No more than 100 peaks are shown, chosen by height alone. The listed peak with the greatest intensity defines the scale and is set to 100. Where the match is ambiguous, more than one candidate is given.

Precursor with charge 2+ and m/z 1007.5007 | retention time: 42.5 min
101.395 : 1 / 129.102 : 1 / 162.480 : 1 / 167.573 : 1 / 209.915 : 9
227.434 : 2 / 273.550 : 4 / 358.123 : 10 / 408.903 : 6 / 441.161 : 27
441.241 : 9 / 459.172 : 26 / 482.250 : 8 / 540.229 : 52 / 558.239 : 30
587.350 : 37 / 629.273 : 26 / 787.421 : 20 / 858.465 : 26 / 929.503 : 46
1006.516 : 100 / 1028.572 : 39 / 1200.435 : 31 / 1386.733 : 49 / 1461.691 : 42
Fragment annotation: 129.102: y1-H2O, 358.123: b3, 441.161: b4-H2O, 441.241: internal-PASGK, 459.172: b4, 540.229: b5-H2O, 558.239: b5, 587.350: y6, 629.273: b6, 787.421: y8, 858.465: y9, 929.503: y10, 1028.572: y11
Candidate sequences:
1. (+42.01)-ADETVAVEEVAAAEPASGKK, probable, 90%
Intensity explained: 58%
Bonds covered: 9 of 19
Measured neutral mass: 2012.987 Da
Order not shown by the fragments: A1-E3, V7-E9, A13-E14, P15-K20

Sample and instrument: The sample was sourced from Chlamydomonas reinhardtii. Recorded for this sample: material: cells, membrane-enriched pellet; treatment: UV-B; time: 16 h; medium: High Salt Medium. Peptides were generated by digestion with trypsin. The instrument used was Q Exactive HF.